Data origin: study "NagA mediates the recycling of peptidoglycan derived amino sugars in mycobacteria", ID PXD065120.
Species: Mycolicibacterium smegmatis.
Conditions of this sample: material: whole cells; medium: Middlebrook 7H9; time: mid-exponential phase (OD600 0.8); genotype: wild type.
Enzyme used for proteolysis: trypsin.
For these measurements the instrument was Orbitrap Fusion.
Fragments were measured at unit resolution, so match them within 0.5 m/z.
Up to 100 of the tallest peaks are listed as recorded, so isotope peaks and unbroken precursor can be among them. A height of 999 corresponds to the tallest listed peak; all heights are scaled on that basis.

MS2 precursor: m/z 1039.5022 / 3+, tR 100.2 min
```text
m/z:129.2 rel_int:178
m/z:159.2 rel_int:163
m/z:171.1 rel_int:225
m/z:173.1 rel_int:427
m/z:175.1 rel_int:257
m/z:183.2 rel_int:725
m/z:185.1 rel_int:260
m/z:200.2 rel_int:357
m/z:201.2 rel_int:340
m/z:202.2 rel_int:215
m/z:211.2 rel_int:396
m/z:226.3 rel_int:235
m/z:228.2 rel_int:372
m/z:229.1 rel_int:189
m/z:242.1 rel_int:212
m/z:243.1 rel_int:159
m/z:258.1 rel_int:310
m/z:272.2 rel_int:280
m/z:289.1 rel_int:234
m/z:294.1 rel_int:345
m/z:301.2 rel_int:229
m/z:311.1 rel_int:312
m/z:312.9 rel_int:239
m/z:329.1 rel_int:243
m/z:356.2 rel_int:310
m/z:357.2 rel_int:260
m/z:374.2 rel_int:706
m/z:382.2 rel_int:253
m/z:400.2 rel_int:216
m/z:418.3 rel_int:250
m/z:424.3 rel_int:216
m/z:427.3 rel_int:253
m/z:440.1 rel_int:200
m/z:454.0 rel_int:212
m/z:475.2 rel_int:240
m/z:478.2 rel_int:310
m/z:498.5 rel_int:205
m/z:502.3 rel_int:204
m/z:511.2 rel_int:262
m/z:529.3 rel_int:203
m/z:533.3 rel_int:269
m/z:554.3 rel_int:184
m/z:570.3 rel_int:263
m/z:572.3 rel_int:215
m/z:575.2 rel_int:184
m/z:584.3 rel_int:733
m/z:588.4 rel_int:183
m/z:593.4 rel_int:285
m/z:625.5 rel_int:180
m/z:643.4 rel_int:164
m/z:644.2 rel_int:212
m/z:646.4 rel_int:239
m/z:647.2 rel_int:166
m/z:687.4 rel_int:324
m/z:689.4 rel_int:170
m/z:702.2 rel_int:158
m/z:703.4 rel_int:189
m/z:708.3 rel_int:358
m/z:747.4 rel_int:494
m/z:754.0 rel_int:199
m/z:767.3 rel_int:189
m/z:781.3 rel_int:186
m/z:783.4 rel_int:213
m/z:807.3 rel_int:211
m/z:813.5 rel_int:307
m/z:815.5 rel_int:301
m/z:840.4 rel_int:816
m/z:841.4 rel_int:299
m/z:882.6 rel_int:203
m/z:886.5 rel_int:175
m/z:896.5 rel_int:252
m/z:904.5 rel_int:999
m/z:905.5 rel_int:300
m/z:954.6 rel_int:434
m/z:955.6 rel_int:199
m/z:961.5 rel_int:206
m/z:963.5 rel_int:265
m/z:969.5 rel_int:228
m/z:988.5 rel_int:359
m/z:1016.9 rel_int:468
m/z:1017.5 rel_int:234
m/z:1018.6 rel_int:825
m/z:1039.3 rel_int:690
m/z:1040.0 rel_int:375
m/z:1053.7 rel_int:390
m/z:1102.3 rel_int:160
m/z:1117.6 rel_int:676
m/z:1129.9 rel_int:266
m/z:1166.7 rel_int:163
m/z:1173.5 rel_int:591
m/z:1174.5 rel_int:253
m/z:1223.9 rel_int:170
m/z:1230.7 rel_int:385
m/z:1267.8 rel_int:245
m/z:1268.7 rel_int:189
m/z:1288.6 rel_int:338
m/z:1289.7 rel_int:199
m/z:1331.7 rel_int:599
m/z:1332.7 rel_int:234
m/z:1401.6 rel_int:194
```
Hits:
#1 SIGAAEAATAAGIGPSYNILDGFEGHLDENR [99%]
PTMs: none
Intensity explained: 30%
Cleavages seen: 18 of 30
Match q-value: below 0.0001
Taxon: Mycolicibacterium smegmatis
Precursor neutral mass: 3115.485 Da
Matched peaks: a(2)+ 173.1 | y(1)+ 175.1 | b(2)-H2O+ 183.2 | b(3)+ 258.1 | y(2)-NH3+ 272.2 | y(2)+ 289.1 | b(4)+ 329.1 | b(5)-H2O+ 382.2 | b(5)+ or y(3)-H2O+ 400.2 | y(3)+ 418.3 | b(6)-H2O+ 511.2 | b(6)+ 529.3 | y(4)+ 533.3 | a(7)+ 572.3 | y(5)+ 646.4 | y(6)+ 783.4 | y(7)+ 840.4 | y(7)+ 13C 841.4 | y(15)++ or b(11)-H2O+ 896.5 | b(21)-H2O++ 963.5 | y(8)+ 969.5 | y(17)++ 988.5 | y(18)++ 1016.9 | y(20)++ 1102.3 | y(10)+ 1173.5 | y(10)+ 13C 1174.5 | y(23)++ 1223.9 | y(11)+ 1288.6 | y(11)+ 13C 1289.7 | y(12)+ 1401.6